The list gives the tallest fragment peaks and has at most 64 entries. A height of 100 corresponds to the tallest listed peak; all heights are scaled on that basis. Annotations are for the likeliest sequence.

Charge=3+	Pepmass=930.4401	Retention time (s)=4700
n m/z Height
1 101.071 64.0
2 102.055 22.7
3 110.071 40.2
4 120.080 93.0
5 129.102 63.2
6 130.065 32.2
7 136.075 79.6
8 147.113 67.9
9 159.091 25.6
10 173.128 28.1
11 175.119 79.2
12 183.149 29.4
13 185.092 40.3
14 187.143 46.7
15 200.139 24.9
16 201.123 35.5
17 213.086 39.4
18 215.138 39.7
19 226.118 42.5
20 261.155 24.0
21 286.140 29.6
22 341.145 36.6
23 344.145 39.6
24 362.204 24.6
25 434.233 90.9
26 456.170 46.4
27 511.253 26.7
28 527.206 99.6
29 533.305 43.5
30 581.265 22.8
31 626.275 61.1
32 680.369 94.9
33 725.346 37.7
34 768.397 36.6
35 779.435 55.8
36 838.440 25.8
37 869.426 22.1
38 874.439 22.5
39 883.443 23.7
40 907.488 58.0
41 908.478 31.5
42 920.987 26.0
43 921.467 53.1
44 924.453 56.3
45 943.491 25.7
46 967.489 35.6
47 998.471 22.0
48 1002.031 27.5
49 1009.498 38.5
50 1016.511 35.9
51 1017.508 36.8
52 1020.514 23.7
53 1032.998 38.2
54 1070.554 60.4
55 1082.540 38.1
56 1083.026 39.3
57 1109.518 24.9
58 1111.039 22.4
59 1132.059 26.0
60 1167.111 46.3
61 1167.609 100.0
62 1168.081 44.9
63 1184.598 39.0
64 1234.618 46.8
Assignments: 527.206 is b5 | 680.369 is y6 | 120.080 is immonium F | 434.233 is y4 | 136.075 is immonium Y | 175.119 is y1 | 101.071 is immonium Q | 626.275 is b6 | 1070.554 is y9 | 907.488 is y8 | 924.453 is precursor-H2O 3+ | 779.435 is y7 | 456.170 is b4 | 533.305 is y5 | 226.118 is internal PQ | 185.092 is a2 | 213.086 is b2 | 1184.598 is y10 | 1032.998 is y16 2+ | 1082.540 is y17 2+ | 725.346 is b7 | 341.145 is b3 | 286.140 is internal DAV | 1132.059 is y18 2+ | 102.055 is immonium E
Proposed sequence: DPQDAVVAEQYM(+15.99)K(+114.04)NYQVFVSTAR, fairly confident
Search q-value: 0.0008
Protein: Ubiquitin-conjugating enzyme E2 27 (UBC27, Q9FI61)
Position in protein: 120-142
Protein's organism: Arabidopsis thaliana
Neutral mass: 2788.298 Da

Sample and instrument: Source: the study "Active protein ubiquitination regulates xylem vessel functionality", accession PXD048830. Sample organism: Arabidopsis thaliana. Recorded for this sample: material: seedling; treatment: dexamethasone (DEX); dose: 10 uM; time: 6 h; medium: Murashige and Skoog medium; extract: ubiquitin remnant (K-ε-GG) peptide immunoprecipitation. The digestion used trypsin. Fragment spectra were generated by HCD and measured on Q Exactive Plus.